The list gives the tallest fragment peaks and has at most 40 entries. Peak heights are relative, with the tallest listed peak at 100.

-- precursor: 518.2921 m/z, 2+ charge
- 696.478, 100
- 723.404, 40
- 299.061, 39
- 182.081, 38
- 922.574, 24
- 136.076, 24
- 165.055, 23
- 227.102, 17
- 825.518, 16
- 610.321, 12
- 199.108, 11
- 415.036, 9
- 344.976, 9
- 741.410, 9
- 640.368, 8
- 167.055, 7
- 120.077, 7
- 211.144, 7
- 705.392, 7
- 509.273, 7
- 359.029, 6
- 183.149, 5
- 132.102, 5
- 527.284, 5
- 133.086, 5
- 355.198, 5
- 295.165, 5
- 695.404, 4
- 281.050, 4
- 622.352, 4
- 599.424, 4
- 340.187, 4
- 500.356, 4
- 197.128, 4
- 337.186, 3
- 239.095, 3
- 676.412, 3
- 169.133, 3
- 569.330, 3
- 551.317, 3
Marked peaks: 136.076 is Y immonium | 182.081 is y1 | 183.149 is a2 | 211.144 is b2 | 295.165 is y2 | 355.198 is int PVGT | 527.284 is int PVGTTA | 551.317 is b6-H2O | 569.330 is b6 | 622.352 is b7-H2O | 640.368 is b7 | 723.404 is b8-H2O | 741.410 is b8
Leading candidate: LPVGTTATLY - high, 99%
Molecular formula: C48H78N10O15
Calculated monoisotopic mass: 1034.5648 Da
Explained intensity: 31%
Bonds covered: 5 of 9
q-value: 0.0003
Source protein: Very-long-chain enoyl-CoA reductase (TECR, Q9NZ01)
Residues: 68-77
Species: Homo sapiens
Measured neutral mass: 1034.570 Da
Order not shown by the fragments: L1-P2, V3-T6
Further peaks fit a co-eluting peptide: IPEPVVRIL (2+, m/z 518.33): 132.102 is y1 | 340.187 is b3 | 500.356 is y4 | 599.424 is y5 | 696.478 is y6 | 825.518 is y7 | 922.574 is y8

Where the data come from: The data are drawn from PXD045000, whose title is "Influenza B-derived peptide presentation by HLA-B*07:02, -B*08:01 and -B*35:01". Sample species: Homo sapiens. No protease step here; the peptides were measured undigested. Acquisition instrument: Q Exactive.